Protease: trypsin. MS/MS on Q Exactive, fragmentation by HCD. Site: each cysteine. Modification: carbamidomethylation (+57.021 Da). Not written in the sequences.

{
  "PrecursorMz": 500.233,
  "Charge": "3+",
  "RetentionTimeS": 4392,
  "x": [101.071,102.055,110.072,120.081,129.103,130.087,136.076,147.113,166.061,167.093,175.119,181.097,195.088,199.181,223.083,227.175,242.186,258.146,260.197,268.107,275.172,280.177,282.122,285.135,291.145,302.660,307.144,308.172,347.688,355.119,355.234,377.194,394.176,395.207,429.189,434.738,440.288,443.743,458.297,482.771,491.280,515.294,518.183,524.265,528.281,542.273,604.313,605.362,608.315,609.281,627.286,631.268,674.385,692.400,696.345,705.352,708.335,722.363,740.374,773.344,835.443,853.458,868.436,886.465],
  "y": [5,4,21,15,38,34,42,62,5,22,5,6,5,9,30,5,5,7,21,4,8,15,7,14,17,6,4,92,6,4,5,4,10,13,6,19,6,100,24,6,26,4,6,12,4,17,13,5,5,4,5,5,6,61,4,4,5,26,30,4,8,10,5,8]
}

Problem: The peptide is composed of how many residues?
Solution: It contains 12 residues.

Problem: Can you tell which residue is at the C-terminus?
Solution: Lysine (K)

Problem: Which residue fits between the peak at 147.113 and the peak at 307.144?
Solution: It works out to 160.031, which fits cysteine (C) with carbamidomethylation (residue mass 160.031).

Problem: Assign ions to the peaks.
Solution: 147.113 = y1, 307.144 = y2, 394.176 = y3, 604.313 = y5, 302.660 = y5++, 518.183 = b4, 631.268 = b5, 129.103 = y1-H2O, 130.087 = y1-NH3, 308.172 = int. GHI, 355.119 = int. CGH, 110.072 = imm H, 136.076 = imm Y

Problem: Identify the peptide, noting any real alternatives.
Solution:
1) YCGHIYTPISCK, 99%